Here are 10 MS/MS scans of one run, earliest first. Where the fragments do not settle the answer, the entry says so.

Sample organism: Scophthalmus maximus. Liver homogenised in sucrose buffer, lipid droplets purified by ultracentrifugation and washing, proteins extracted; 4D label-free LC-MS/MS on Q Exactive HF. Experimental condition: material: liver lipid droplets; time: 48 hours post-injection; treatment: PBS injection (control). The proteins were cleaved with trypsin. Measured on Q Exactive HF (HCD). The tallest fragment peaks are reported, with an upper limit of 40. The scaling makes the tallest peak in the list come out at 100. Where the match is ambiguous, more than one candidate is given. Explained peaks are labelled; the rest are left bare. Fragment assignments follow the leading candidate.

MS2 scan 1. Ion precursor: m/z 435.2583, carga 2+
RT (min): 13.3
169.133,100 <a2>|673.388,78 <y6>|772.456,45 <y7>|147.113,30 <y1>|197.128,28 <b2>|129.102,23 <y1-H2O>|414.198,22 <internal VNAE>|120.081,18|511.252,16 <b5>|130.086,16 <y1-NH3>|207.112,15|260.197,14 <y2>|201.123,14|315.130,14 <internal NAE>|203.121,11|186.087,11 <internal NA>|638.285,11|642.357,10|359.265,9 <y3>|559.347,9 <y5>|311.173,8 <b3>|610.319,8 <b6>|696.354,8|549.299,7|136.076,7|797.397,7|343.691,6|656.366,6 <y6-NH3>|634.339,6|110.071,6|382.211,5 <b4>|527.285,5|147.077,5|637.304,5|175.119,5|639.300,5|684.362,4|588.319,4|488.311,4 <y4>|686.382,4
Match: PVNAEVLK
P(correct): 99%

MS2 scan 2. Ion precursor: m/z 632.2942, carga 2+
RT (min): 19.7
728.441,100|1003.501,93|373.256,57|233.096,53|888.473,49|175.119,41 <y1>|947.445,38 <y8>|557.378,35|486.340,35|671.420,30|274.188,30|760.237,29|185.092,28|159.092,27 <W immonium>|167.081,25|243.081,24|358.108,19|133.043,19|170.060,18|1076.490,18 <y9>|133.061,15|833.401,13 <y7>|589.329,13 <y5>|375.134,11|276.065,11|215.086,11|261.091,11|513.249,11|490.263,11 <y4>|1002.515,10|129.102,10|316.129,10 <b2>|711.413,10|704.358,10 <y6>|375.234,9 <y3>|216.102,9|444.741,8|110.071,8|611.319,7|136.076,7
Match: WENEDVDISR as its M+1 isotope
P(correct): 90%

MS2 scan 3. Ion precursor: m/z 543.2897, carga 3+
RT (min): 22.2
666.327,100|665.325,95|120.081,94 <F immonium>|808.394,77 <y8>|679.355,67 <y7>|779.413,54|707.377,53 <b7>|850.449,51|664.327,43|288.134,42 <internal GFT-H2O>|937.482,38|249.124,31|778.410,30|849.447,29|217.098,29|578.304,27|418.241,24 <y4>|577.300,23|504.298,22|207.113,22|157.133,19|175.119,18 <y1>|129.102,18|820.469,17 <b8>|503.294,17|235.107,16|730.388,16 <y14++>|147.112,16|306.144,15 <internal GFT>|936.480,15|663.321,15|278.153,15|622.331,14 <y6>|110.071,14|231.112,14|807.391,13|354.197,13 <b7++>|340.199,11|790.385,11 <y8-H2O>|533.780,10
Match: APERPGVIEGGFTAAR
P(correct): 90%

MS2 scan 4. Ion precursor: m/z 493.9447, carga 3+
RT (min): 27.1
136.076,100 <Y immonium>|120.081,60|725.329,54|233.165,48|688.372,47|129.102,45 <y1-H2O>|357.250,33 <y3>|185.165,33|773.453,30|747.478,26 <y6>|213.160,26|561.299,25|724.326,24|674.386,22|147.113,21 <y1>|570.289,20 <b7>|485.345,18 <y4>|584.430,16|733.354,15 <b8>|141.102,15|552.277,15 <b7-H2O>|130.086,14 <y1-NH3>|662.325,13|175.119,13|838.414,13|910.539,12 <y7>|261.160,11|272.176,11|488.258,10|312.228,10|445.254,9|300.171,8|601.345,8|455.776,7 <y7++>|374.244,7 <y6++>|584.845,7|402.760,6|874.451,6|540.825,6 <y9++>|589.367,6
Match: GAT(-h2o)TSGLYYVKPLK
P(correct): 15%
Runners-up: GATT(-h2o)SGLYYVKPLK (15%); GATTS(-h2o)GLYYVKPLK (10%)
Localization is not certain.

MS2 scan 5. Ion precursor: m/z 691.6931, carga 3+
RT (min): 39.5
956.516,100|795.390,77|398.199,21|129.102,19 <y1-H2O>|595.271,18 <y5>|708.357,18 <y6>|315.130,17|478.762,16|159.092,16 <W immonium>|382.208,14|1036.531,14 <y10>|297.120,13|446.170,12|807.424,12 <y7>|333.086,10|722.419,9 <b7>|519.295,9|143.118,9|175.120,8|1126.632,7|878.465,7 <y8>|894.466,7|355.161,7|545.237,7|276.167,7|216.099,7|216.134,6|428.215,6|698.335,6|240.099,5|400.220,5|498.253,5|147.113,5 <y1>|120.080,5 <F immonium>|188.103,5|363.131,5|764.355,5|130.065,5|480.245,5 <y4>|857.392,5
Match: ISKPAPQWEGTAVIN(deam)GEFK
P(correct): 90%

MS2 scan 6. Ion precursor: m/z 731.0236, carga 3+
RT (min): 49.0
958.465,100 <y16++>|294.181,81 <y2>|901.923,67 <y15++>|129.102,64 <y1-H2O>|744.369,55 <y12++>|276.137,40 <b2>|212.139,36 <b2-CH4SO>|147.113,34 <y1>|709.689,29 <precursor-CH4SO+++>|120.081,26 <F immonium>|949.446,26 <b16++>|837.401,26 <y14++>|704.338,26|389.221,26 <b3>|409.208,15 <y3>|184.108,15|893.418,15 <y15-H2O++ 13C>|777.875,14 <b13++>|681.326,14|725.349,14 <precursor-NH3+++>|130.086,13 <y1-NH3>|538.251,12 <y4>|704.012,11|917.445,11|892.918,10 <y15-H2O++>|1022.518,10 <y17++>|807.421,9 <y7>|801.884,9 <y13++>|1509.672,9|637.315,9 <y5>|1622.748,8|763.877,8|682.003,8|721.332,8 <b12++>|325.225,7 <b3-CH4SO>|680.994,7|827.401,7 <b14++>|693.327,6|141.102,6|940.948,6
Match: M(ox)KLEADLH(cam)NMQGLVEDFK
P(correct): 50%
Runners-up: M(ox)KLEADLHNM(cam)QGLVEDFK (20%)
Localization is not certain.

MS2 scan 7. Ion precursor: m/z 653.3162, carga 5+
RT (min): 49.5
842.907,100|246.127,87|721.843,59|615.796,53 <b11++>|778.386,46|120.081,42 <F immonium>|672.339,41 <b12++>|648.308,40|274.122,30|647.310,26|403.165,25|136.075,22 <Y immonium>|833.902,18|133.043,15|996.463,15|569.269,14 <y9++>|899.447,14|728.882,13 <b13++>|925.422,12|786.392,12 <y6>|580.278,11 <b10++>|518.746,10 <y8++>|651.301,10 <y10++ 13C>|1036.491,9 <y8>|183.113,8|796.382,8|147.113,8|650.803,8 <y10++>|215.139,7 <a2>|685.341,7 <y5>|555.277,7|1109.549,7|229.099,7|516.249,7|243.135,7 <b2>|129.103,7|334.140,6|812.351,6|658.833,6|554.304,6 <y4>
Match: LEGSHQHIQEALIFDNQYTSYTMEHLR as its M+2 isotope
P(correct): 85%

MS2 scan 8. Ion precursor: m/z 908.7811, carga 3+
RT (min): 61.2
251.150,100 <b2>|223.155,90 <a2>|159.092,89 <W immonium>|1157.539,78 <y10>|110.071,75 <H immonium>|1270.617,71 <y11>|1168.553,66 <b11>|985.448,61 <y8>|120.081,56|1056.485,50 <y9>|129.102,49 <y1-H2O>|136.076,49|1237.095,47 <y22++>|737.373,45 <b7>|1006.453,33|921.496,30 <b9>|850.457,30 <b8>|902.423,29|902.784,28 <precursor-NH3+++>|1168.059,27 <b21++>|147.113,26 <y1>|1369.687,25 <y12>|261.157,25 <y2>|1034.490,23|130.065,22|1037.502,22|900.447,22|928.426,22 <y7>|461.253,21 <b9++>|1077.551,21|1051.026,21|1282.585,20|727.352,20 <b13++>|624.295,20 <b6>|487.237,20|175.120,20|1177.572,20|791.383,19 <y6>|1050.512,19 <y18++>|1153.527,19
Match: HIC(cam)GGVLIASC(cam)WVLTAGHC(cam)IEQNK as its M+1 isotope
P(correct): 99%

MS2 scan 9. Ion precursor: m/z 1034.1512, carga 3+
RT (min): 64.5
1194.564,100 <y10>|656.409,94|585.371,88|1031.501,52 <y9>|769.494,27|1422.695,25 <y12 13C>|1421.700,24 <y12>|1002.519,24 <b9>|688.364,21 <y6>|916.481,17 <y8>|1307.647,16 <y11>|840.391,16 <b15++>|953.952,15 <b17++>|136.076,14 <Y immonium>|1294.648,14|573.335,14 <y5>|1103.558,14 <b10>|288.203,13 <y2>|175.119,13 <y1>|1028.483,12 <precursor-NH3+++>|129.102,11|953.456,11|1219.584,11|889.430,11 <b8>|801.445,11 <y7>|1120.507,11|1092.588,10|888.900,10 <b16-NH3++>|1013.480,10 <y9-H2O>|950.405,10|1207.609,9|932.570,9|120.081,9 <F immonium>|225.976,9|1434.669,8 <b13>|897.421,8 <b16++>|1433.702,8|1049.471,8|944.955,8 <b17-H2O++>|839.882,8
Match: KPVFSNDTITN(deam)SENMNIYDDIDADVLR
P(correct): 45%
Runners-up: KPVFSNDTITNSEN(deam)MNIYDDIDADVLR (20%); KPVFSNDTITNSENMNIYDDIDADVLR as its M+1 isotope (15%); KPVFSNDTITNSENMN(deam)IYDDIDADVLR (10%)

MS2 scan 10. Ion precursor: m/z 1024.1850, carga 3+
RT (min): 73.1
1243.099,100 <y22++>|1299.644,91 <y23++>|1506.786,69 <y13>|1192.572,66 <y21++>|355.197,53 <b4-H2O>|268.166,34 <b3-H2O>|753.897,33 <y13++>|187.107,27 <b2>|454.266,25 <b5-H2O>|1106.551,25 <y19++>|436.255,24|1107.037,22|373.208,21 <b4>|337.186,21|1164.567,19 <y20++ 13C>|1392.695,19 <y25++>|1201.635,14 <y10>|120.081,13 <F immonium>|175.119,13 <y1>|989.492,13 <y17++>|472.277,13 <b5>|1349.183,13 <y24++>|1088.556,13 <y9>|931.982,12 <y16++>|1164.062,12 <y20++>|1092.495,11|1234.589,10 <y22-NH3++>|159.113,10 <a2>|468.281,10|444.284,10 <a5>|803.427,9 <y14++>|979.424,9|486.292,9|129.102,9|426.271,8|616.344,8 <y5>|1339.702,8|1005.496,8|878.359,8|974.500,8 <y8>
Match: VSVSVITGDSFDEQVPAHLNQMVAELQR as its M+1 isotope
P(correct): 99%